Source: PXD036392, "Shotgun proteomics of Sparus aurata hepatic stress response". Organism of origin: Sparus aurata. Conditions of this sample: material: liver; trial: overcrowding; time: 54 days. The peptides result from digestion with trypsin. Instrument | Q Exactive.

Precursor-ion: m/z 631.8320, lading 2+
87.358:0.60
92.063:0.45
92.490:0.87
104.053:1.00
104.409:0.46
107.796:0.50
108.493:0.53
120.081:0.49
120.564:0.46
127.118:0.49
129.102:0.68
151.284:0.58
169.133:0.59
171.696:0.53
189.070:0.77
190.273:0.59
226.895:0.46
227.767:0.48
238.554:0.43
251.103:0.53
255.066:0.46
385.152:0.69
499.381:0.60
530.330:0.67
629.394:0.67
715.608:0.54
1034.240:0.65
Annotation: immonium M at 104.05, b2 at 189.07, y4 at 530.33, y5 at 629.39
Putative peptide: MGMTNVVLLER [probable, 90%]
PTMs: none | Chemical formula: C53H95N15O16S2 | Explained intensity: 20% | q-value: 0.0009 | Organism: Sparus aurata | Observed mass: 1261.649 Da | Residues the ladder does not order: M1-G2, M3-V6, L8-R11